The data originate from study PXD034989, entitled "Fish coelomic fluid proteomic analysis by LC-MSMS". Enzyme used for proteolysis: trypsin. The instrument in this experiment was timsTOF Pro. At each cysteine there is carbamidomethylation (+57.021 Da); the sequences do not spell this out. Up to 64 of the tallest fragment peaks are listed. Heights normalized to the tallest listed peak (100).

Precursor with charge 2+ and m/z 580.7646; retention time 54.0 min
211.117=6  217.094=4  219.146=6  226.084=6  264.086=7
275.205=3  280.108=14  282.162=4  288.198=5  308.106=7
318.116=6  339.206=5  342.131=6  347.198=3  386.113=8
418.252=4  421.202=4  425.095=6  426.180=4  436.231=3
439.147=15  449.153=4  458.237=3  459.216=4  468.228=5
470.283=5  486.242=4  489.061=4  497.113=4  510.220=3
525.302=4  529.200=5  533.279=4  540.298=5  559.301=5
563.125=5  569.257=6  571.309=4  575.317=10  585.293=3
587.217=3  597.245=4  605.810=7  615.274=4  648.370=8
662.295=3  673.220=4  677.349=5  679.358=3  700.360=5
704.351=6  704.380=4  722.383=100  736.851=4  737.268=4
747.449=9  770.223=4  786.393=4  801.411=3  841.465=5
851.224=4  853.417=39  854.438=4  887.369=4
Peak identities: 280.108 [a2]; 308.106 [b2]; 347.198 [y3]; 439.147 [b3]; 458.237 [y4-18]; 459.216 [y4-17]; 575.317 [y5]; 704.380 [y6-18]; 722.383 [y6]; 853.417 [y7]
Suggested sequence: CFMFVETAR
Confidence: 95%
Modifications: only the fixed ones; Formula: C51H77N13O14S2; Calculated mass: 1159.5154 Da; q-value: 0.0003; Observed mass: 1159.515 Da; Residues whose order the peaks leave open: C1-F2, V5-E6, T7-R9